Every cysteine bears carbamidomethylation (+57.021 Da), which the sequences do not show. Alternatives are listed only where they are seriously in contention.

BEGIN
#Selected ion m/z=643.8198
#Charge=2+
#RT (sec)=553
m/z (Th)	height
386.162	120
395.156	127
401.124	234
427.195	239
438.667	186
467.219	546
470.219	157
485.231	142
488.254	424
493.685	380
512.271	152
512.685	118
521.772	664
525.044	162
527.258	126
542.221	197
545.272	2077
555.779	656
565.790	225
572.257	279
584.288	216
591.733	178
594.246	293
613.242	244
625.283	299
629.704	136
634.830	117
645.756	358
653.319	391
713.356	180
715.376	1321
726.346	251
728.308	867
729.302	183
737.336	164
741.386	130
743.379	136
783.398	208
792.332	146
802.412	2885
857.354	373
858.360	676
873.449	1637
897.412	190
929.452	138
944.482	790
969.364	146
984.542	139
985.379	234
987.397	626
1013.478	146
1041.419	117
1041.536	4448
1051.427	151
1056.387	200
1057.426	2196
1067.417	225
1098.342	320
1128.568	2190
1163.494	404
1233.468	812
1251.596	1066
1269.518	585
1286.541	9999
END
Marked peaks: 488.254 = y4, 545.272 = y5 +G, 715.376 = y7 +AV, 802.412 = y8 +S, 873.449 = y9 +A, 944.482 = y10 +A, 1041.536 = y11 +P, 1128.568 = y12 +S, 485.231 = b6, 572.257 = b7 +S, 512.271 = y11-H2O²⁺, 555.779 = y12-H2O²⁺, 467.219 = b6-H2O, 625.283 = b8-H2O
Suggested sequence: ASSPAASAVGQGQR, 99%
Formula: C51H87N19O20
Theoretical neutral mass: 1285.6375 Da
Explained intensity: 41%
Backbone bonds with an ion: 8 of 13
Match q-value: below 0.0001
Organism: Periconia digitata
Precursor neutral mass: 1285.625 Da

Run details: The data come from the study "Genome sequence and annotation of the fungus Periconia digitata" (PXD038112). The sample was obtained from Periconia digitata. The sample: strain: Y3 (CNCM I-4278); material: mycelium. The peptides come from proteins digested with trypsin. Acquisition instrument: timsTOF Pro.